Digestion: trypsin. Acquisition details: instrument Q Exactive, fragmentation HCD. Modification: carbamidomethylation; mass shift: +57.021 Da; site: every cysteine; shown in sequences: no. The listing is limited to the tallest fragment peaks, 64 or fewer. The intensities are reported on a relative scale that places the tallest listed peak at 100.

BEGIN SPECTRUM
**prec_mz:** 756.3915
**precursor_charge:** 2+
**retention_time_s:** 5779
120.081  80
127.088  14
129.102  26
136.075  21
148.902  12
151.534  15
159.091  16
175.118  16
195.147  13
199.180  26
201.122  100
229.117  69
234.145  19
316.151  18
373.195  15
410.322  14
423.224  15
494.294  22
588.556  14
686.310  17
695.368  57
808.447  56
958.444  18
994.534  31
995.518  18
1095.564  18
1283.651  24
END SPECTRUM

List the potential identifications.
VESTTWLNSFLSK, near certain

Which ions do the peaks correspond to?
imm. F at 120.081, y1-H2O at 129.102, imm. W at 159.091, a2 at 201.122, b2 at 229.117, y2 at 234.145, b3 at 316.151, y4 at 494.294, b6-H2O at 686.310, y6 at 695.368, y7 at 808.447, y8 at 994.534, y9 at 1095.564, y11 at 1283.651